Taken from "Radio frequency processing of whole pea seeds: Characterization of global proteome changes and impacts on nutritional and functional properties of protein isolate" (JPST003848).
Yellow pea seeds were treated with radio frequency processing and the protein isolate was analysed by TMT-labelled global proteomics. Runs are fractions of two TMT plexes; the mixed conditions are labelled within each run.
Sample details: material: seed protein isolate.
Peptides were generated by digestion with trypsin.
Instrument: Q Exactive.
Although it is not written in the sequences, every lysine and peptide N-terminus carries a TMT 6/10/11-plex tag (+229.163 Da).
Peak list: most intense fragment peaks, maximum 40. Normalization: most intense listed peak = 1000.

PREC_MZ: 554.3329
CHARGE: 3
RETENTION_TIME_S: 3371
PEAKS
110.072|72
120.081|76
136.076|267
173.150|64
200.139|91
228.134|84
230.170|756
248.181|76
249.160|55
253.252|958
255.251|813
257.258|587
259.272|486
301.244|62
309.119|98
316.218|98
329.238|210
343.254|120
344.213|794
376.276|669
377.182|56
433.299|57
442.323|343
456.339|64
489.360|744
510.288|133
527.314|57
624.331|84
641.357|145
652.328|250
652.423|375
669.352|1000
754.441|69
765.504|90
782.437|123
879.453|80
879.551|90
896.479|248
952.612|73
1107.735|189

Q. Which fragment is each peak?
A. y1+ +K = 376.276 | y2+ +L = 489.360 | y3+ +Y = 652.423 | y4+ +L = 765.504 | y5+ +N = 879.551 | b1+ +N = 344.213 | b4+ +PNN = 669.352 | b5+ +L = 782.437 | b6+ +N = 896.479 | b4-NH3+ = 652.328 | b6-NH3+ = 879.453 | a1+ = 316.218 | a3+ = 527.314 | a4+ = 641.357 | a5+ = 754.441 | internal-NL-CO = 200.139 | internal-NL = 228.134 | imm(Y) = 136.076 | cleaved tag = 230.170

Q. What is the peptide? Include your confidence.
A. NPNNLNLYLK - 0.99